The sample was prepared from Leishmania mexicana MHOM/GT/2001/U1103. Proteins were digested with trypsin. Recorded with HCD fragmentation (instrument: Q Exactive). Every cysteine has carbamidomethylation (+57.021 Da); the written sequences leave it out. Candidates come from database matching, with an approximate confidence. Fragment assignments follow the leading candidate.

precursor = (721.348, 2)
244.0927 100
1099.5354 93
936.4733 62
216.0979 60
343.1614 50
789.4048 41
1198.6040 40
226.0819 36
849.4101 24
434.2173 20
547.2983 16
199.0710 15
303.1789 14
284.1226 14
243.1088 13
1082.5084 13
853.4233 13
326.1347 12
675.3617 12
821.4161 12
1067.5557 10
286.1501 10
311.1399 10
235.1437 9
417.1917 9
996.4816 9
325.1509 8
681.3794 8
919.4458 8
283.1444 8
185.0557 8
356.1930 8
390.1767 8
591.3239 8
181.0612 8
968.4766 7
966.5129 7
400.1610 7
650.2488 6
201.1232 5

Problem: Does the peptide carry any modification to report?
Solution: No, nothing to report.

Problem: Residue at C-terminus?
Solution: Arginine, R.

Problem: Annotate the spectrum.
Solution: y2 = 303.1789, y3 = 434.2173, y4 = 547.2983, y5 = 675.3617, y6 = 789.4048, y7 = 936.4733, y8 = 1099.5354, y9 = 1198.6040, b2 = 244.0927, b3 = 343.1614, y2-NH3 = 286.1501, y3-NH3 = 417.1917, y7-NH3 = 919.4458, y8-NH3 = 1082.5084, b2-H2O = 226.0819, b3-H2O = 325.1509, b3-NH3 = 326.1347, a2 = 216.0979, NQ internal = 243.1088, YF-CO internal = 283.1444, YF internal = 311.1399, NQL internal = 356.1930, FNQ internal = 390.1767

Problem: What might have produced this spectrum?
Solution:
1) NEVYFNQLMQR - very high, 99%